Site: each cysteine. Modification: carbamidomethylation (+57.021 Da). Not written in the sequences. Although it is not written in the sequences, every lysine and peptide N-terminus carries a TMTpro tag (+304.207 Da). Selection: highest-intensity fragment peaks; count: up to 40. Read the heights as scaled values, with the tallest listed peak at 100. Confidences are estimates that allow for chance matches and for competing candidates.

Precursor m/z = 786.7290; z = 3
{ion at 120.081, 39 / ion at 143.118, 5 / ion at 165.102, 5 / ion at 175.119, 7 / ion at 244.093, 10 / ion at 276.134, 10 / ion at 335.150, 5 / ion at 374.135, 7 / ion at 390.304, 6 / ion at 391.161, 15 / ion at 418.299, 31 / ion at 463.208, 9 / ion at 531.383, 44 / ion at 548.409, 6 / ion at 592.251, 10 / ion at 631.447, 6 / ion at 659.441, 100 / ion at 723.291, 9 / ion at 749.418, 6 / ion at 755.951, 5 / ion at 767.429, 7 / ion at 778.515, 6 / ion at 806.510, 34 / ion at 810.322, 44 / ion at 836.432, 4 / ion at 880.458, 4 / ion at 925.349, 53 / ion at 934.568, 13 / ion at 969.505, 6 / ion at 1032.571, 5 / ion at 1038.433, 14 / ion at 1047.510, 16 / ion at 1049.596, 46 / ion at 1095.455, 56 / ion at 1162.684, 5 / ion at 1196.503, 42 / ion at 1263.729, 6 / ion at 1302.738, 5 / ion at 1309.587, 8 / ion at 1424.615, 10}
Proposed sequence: LLQFQDLTGIDSMEQCR (prob. 99%)
Modifications: only the fixed ones
Formula: C94[13C]7H165N25[15N]2O33S2
Calculated mass: 2357.1680 Da
Precursor error: -1.2 ppm
Residues whose order the peaks leave open: none
Fragment assignments:
120.081  Imm-F
175.119  y1
244.093  int(QD)
276.134  int(QF)
335.150  y2
390.304  a1
391.161  int(FQD)
418.299  b1
463.208  y3
531.383  b2
592.251  y4
631.447  a3
659.441  b3
723.291  y5
778.515  a4
806.510  b4
810.322  y6
925.349  y7
934.568  b5
1032.571  b6-NH3
1038.433  y8
1049.596  b6
1095.455  y9
1162.684  b7
1196.503  y10
1263.729  b8
1302.738  b9-H2O
1309.587  y11
1424.615  y12

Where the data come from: Organism of origin: Rattus norvegicus. Sample conditions: material: hippocampus; time: aged (70 weeks old at start); tmt mix: ethanol gavage and water gavage rats; fraction: 6. The peptides result from digestion with trypsin. Spectra were acquired on Q Exactive HF.